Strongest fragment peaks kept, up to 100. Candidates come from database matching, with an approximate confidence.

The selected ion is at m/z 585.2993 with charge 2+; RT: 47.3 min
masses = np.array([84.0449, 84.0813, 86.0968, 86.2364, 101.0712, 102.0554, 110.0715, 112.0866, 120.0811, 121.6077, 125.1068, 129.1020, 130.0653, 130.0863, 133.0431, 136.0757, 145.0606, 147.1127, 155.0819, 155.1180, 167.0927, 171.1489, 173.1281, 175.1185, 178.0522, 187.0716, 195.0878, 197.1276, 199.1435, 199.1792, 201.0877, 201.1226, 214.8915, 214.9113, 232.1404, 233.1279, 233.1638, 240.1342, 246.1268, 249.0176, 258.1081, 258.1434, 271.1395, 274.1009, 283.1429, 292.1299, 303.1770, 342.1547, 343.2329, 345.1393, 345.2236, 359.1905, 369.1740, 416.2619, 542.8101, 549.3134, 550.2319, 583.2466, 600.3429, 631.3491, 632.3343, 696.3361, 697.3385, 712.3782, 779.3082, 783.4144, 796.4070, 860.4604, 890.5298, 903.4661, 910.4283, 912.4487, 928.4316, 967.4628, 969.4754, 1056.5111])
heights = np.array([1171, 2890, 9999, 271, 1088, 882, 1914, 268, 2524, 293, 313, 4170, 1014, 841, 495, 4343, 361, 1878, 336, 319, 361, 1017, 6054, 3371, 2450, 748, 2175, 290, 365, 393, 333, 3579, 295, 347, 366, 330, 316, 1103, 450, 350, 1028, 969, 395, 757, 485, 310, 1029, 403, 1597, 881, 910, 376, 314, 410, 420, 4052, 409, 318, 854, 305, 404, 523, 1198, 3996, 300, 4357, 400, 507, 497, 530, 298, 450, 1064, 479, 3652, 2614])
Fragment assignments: 175.1185 y1 | 345.2236 y3 | 549.3134 y5 | 712.3782 y6 | 783.4144 y7 | 912.4487 y8 | 969.4754 y9 | 1056.5111 y10 | 201.1226 b2 | 258.1434 b3 | 240.1342 b3-H2O | 369.1740 b4-H2O | 173.1281 a2 | 145.0606 int. SG | 187.0716 int. GE | 201.0877 int. EA | 258.1081 int. GEA | 274.1009 int. SGE | 292.1299 int. AYG | 345.1393 int. SGEA | 84.0449 imm(E-H2O) | 86.0968 imm(L/I) | 102.0554 imm(E) | 112.0866 imm(R-NH3) | 120.0811 imm(F) | 136.0757 imm(Y)
Proposed sequence: LSGEAYGFVAR - 99%
Modified residues: none; Calculated monoisotopic mass: 1168.5877 Da; Error: -3.1 ppm; Explained intensity: 61%; Cleavages seen: 8 of 10; Measured neutral mass: 1168.584 Da; Residues the ladder does not order: G7-F8, V9-A10

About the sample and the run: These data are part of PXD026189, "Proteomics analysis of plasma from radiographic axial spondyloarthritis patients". Sampled organism(s): Homo sapiens. Conditions of this sample: material: depleted plasma; time: baseline; treatment: none (pre-treatment); clinical group: axial spondyloarthritis, responder. Enzyme used for proteolysis: trypsin. Instrument for these spectra: Q Exactive HF.